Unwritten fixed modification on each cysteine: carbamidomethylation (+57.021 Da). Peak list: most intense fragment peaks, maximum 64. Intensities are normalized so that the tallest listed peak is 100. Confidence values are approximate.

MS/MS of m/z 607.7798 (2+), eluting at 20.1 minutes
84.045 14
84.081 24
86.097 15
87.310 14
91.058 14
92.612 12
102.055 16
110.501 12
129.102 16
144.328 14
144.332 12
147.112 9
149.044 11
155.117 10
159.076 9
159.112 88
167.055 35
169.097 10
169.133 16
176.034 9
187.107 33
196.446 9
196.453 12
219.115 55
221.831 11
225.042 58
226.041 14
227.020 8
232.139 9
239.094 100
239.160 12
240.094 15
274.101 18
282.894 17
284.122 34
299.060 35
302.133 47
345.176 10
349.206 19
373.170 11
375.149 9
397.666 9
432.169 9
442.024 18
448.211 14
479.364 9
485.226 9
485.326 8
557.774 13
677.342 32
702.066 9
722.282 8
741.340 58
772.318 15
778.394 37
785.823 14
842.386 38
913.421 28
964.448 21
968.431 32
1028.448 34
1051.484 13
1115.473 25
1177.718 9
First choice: VSDATGSM(+15.99)TTTK
Confidence in the match: very high, 99%
Other candidates: none
Calculated mass: 1213.5496 Da; Mass error: -3.8 ppm; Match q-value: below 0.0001; Protein's organism: Sparus aurata; Stretches of unproven order: G6-T9
Peak identities:
| m/z | ion |
|---|---|
| 84.081 | imm(K-NH3) |
| 129.102 | y_1-H2O |
| 147.112 | y_1 |
| 159.112 | a_2 |
| 169.097 | b_2-H2O |
| 187.107 | b_2 |
| 274.101 | internal-SDA |
| 284.122 | b_3-H2O |
| 302.133 | b_3 |
| 345.176 | a_4 |
| 349.206 | y_3 |
| 373.170 | b_4 |
| 375.149 | internal-SDAT |
| 448.211 | y_9-H2O++ |
| 677.342 | y_7-CH4SO |
| 741.340 | y_7 |
| 778.394 | y_8-CH4SO |
| 842.386 | y_8 |
| 913.421 | y_9 |
| 964.448 | y_10-CH4SO |
| 1028.448 | y_10 |
| 1051.484 | y_11-CH4SO |
| 1115.473 | y_11 |

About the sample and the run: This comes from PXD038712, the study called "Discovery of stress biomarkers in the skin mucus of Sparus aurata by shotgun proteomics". Organism: Sparus aurata. Protein cleavage by trypsin. MS used: Q Exactive.